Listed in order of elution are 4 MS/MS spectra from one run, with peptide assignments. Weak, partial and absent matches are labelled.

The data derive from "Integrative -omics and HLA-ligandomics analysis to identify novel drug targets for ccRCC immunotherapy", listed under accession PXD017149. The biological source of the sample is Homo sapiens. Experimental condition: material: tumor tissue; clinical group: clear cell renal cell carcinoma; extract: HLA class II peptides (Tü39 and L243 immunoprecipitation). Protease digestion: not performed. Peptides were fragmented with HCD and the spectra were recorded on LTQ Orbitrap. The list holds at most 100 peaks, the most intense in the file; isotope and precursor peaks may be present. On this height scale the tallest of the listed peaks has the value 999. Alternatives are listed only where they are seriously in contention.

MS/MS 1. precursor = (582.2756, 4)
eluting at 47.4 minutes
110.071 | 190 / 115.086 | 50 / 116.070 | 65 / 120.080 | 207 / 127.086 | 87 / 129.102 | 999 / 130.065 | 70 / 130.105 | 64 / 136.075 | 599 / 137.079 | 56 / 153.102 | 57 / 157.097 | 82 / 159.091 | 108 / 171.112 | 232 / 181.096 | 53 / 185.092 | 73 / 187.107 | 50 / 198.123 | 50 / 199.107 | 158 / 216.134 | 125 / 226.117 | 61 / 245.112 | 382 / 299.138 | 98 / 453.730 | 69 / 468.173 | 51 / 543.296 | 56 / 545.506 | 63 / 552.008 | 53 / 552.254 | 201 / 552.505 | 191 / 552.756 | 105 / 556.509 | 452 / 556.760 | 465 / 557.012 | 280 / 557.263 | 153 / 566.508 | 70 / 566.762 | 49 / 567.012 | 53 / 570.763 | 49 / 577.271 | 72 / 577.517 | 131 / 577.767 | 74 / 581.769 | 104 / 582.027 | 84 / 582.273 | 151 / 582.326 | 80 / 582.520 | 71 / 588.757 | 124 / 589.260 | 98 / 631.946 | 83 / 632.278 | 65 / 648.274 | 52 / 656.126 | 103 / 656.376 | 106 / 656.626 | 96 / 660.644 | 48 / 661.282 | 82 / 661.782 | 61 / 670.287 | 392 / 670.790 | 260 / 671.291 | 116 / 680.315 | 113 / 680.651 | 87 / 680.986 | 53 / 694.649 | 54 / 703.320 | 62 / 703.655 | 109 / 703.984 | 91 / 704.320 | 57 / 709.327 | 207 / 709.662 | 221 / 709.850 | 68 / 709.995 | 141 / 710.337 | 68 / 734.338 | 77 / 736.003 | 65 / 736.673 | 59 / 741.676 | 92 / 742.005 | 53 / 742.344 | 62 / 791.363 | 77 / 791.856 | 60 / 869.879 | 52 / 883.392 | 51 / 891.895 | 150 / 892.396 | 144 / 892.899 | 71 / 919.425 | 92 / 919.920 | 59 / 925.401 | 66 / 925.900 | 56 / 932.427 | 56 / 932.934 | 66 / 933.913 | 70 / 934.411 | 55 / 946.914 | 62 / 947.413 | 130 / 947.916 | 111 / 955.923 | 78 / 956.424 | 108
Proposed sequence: KADTEKWAEGGGHSRERADEP
Estimated confidence: more likely than not
Competing matches: -
Fragment assignments: 245.112: y2, 110.071: immonium H, 582.273: parent⁴⁺, 947.413: y17-NH3²⁺, 947.916: y17-NH3²⁺ iso1, 159.091: immonium W, 734.338: y14²⁺, 577.767: parent-H2O⁴⁺, 577.271: y10²⁺, 582.520: parent⁴⁺ iso1, 116.070: y1

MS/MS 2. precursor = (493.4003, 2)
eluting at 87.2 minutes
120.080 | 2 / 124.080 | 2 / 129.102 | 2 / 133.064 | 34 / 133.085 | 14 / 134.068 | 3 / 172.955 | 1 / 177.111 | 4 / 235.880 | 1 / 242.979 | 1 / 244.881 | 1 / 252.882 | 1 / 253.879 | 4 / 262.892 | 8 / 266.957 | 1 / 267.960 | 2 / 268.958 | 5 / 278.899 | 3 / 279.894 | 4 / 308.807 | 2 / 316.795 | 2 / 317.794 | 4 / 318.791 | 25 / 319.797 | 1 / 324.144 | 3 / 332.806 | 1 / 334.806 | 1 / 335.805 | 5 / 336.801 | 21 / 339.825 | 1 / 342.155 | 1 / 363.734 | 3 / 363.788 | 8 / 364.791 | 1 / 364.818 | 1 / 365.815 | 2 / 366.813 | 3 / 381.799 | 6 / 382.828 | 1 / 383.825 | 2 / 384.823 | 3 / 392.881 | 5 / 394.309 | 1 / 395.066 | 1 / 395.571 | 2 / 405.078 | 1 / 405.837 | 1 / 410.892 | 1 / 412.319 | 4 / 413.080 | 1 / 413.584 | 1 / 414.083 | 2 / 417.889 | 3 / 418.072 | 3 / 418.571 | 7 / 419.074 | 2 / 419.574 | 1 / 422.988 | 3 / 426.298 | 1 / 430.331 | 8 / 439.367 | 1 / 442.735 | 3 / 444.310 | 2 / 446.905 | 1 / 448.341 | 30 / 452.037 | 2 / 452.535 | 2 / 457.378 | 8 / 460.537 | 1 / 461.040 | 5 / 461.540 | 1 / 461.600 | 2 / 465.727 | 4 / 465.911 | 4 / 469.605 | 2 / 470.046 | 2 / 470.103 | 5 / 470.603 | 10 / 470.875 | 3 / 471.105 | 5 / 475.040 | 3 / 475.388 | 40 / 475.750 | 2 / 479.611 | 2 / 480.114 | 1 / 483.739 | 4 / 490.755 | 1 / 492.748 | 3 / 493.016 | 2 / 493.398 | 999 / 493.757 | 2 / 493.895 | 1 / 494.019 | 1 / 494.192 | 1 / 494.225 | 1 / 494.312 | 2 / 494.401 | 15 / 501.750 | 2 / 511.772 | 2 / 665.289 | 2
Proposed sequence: no confident match

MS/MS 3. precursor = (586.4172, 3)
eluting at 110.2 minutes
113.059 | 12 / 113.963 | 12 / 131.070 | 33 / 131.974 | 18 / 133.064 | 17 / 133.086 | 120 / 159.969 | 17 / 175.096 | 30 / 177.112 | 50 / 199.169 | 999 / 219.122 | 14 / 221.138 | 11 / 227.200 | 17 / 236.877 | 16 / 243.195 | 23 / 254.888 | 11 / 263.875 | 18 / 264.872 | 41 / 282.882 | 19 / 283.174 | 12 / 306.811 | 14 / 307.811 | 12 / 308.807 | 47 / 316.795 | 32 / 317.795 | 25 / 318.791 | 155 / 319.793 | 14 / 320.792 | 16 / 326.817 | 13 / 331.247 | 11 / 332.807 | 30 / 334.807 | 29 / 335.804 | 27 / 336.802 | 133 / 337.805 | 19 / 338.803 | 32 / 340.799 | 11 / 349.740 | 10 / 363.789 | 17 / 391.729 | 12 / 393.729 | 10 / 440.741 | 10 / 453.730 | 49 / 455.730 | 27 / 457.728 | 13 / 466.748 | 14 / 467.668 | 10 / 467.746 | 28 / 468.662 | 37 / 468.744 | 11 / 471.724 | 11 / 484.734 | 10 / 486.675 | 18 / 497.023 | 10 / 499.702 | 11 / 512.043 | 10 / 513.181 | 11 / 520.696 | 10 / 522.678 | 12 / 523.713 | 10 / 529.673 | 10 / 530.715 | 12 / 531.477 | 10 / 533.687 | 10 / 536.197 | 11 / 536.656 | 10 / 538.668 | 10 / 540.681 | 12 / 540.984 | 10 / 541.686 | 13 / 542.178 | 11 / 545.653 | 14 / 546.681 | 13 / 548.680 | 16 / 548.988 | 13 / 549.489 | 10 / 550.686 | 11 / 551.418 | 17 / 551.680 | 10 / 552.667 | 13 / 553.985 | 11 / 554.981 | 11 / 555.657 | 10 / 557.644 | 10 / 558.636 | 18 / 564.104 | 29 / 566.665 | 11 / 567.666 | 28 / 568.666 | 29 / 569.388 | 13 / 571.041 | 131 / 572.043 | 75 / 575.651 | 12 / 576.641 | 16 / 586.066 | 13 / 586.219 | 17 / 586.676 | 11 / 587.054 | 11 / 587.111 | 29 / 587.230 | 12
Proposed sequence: no peptide assigned

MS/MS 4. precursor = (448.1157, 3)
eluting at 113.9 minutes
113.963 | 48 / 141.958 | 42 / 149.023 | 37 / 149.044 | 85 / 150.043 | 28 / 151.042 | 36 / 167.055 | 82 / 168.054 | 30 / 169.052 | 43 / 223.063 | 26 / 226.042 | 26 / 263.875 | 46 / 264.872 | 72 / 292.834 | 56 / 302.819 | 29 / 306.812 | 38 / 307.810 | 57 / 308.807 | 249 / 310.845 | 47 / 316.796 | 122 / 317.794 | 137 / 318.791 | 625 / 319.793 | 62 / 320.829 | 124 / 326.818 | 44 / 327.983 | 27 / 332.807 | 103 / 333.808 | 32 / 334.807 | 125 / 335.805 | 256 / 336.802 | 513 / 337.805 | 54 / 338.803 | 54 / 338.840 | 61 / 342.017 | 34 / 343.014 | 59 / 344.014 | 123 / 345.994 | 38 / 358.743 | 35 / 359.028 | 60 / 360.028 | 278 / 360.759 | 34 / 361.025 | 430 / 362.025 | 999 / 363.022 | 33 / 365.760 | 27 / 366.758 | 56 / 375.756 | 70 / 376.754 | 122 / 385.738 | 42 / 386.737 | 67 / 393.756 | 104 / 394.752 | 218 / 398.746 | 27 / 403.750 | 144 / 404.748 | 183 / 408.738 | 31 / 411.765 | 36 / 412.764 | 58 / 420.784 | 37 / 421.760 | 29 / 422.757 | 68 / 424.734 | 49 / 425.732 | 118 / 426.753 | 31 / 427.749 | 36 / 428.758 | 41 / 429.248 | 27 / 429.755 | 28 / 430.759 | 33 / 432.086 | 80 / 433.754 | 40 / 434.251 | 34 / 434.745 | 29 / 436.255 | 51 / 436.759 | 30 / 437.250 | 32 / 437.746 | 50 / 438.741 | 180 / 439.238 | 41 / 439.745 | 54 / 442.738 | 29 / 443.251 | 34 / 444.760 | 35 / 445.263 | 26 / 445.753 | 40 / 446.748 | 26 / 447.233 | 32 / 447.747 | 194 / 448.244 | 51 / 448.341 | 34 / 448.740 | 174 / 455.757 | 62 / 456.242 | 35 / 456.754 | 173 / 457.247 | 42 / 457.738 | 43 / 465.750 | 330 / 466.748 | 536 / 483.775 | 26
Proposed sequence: unknown